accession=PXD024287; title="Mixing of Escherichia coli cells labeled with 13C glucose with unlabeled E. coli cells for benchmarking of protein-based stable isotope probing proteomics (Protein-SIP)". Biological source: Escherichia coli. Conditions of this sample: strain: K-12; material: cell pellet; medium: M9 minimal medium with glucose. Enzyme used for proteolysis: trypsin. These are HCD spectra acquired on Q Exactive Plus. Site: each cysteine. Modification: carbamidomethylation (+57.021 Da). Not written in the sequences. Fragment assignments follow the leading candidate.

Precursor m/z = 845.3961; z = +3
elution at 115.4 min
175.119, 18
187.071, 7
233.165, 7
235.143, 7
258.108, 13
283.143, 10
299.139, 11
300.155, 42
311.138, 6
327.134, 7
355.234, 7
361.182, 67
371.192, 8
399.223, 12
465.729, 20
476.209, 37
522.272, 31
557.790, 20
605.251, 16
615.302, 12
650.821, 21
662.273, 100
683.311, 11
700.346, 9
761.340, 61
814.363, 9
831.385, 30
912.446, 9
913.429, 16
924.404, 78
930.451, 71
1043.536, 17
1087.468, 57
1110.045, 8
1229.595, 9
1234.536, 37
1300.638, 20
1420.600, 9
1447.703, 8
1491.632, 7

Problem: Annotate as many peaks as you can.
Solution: 175.119 (y1), 361.182 (y3), 476.209 (y4), 605.251 (y5), 662.273 (y6), 761.340 (y7), 924.404 (y8), 1087.468 (y9), 1234.536 (y10), 1420.600 (y12), 1491.632 (y13), 355.234 (b3), 700.346 (b6), 831.385 (b7), 930.451 (b8), 1043.536 (b9), 1229.595 (b11), 1300.638 (b12), 1447.703 (b13), 683.311 (b6-NH3), 814.363 (b7-NH3), 912.446 (b8-H2O), 913.429 (b8-NH3), 187.071 (internal-AD), 258.108 (internal-ADA), 283.143 (internal-FY-CO), 299.139 (internal-YY-CO), 300.155 (internal-LAD), 311.138 (internal-FY), 327.134 (internal-YY), 371.192 (internal-LADA), 399.223 (internal-VLAD)

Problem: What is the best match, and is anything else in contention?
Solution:
- QLLCQGMVLADAFYYVGEN[Deamidated]GER (prob. 99%)